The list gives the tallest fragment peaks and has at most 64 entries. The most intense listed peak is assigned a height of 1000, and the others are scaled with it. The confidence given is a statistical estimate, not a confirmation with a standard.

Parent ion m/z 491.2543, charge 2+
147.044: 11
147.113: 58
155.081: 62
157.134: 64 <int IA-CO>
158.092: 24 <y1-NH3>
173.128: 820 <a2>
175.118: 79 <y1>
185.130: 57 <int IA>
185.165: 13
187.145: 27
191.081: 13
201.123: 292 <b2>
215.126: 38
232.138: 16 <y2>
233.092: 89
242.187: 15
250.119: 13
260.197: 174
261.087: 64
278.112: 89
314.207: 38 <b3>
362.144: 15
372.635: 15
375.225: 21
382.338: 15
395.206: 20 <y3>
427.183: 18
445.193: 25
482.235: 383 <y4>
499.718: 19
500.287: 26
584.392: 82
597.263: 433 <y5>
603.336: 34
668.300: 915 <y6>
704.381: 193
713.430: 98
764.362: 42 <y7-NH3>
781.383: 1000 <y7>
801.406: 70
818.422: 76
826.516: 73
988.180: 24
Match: SIIADSYGR (confident, 99%)
Modified residues: none
Molecular formula: C42H68N12O15
Monoisotopic mass: 980.4927 Da
Intensity explained: 74%

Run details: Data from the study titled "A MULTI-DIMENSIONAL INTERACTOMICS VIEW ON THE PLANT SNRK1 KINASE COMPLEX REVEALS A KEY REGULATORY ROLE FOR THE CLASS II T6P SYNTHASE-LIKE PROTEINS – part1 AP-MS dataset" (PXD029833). The sample was taken from Arabidopsis thaliana. The digestion used trypsin.